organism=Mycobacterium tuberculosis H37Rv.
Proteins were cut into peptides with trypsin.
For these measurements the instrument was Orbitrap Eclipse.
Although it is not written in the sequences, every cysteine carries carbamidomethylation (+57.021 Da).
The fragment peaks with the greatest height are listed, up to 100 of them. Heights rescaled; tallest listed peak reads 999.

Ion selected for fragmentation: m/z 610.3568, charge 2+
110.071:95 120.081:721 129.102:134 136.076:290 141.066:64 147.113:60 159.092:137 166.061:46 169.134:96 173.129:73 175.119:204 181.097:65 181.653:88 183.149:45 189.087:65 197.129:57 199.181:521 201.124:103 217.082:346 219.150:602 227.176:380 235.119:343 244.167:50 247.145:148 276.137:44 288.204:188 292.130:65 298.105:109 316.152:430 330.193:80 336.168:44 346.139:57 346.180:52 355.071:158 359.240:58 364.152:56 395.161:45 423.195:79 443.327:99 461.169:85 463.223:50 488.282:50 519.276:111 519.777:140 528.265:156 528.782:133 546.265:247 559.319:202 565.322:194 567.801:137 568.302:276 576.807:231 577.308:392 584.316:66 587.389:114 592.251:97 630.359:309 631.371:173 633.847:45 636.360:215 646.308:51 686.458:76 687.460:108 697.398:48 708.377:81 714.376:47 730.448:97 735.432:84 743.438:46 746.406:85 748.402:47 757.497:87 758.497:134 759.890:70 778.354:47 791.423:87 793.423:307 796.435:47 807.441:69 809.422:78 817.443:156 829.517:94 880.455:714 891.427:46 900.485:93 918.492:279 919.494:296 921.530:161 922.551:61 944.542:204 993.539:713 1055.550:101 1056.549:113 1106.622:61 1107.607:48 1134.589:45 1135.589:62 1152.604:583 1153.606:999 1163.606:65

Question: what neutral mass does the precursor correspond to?
By the relation M = (m/z − 1.00728) × 2, M is 1218.699 Da.

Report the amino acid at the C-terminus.
Arginine (R)

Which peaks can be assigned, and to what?
- 175.119: y1
- 359.240: y3
- 488.282: y4
- 559.319: y5
- 630.359: y6
- 793.423: y7
- 880.455: y8
- 993.539: y9
- 1106.622: y10
- 227.176: b2
- 199.181: a2
- 136.076: Imm-Y

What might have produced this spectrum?
LLLSYAAELAR (confidence 99%)
Probable second peptide in the scan: VFSEVIPHTASIEEIR/3 at m/z 609.66, with b2 247.145, y2 288.204, b4 463.223, y6 746.406, y7 817.443, y8 918.492, y9 1055.550, y10 1152.604